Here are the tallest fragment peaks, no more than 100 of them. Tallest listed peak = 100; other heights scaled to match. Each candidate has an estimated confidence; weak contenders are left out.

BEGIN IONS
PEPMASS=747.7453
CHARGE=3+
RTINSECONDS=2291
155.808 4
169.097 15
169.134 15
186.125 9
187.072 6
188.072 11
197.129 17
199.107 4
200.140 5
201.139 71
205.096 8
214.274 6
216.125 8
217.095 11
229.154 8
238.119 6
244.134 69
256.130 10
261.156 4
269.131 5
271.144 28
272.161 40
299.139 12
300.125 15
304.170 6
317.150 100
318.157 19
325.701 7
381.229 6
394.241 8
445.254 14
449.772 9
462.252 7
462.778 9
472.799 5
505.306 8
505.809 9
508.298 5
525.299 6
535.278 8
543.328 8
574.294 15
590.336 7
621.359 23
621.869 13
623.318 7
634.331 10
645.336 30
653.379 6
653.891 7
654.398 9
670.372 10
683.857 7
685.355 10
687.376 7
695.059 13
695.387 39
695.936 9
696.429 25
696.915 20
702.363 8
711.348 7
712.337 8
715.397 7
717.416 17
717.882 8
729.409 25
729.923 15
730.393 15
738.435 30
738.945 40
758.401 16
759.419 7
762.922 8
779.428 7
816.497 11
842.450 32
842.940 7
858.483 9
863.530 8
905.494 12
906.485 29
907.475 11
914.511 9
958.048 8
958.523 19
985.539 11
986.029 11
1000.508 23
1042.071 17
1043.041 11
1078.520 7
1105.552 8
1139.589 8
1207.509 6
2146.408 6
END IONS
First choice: GTPASLTTRDPEAKVGFLKPVG (90%)
Molecular formula: C100H165N27O31 | Monoisotopic mass: 2240.2165 Da | Error: -1.1 ppm | Share of listed intensity explained: 15% | Bond coverage: 9 of 21 | Organism: Homo sapiens | Measured neutral mass: 2240.214 Da
Assignments:
272.161	y(3) +PVG
717.416	y(7)
816.497	y(8) +V
472.799	y(9)^2 +K
621.359	y(12)^2 +PEA
914.511	y(17)^2
958.048	y(18)^2 +S
1042.071	y(20)^2 +PA
695.059	y(20)^3
256.130	b(3) +GTP
1000.508	b(10)
985.539	b(19)^2
670.372	y(13)-NH3^2
238.119	b(3)-H2O

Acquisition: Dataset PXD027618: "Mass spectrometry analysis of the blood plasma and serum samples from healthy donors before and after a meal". Origin (species): Homo sapiens. The sample: material: blood serum; clinical group: healthy; extract: endogenous peptides (below 10 kDa ultrafiltrate, C18 desalted). Note that the peptides were measured with no protease digestion. Instrument for these spectra: Q Exactive HF.